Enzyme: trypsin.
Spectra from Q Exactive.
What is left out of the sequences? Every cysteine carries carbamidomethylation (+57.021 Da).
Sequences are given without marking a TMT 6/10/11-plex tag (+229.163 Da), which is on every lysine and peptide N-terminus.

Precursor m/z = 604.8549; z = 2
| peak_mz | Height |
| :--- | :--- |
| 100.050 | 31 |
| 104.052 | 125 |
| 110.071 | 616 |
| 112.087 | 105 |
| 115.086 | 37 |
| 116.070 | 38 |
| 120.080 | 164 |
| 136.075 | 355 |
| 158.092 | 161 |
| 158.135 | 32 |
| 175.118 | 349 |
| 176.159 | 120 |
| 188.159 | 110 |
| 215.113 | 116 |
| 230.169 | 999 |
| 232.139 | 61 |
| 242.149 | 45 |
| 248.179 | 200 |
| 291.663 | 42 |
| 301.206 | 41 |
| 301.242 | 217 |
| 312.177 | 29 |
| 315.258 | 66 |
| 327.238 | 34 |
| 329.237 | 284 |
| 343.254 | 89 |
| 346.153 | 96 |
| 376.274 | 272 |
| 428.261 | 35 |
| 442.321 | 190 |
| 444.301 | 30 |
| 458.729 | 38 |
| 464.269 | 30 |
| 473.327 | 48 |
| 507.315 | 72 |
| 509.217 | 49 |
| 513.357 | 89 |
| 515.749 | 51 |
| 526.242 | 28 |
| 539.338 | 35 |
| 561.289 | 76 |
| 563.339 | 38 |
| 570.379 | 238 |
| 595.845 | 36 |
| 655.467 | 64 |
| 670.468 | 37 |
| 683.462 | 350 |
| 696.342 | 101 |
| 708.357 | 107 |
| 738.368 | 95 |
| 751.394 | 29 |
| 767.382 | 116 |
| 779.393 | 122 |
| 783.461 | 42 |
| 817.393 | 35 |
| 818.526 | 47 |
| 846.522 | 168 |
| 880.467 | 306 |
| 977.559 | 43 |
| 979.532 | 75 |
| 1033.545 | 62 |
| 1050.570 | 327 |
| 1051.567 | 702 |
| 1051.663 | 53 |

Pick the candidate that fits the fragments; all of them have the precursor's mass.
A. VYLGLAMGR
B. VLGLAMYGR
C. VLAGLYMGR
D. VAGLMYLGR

C. The number of matched b and y ions is 6 for A, 9 for B, 13 for C and 6 for D.

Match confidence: 99%
Peak labels: 175.118 is y1, 232.139 is y2, 526.242 is y4, 696.342 is y6, 767.382 is y7, 880.467 is y8, 329.237 is b1, 442.321 is b2, 513.357 is b3, 570.379 is b4, 683.462 is b5, 846.522 is b6, 977.559 is b7, 158.092 is y1-NH3, 215.113 is y2-NH3, 346.153 is y3-NH3, 509.217 is y4-NH3, 301.242 is a1, 655.467 is a5, 818.526 is a6, 595.845 is prec-H2O^2, 242.149 is internal-LAG, 104.052 is imm(M), 112.087 is imm(R-NH3), 136.075 is imm(Y), 230.169 is intact tag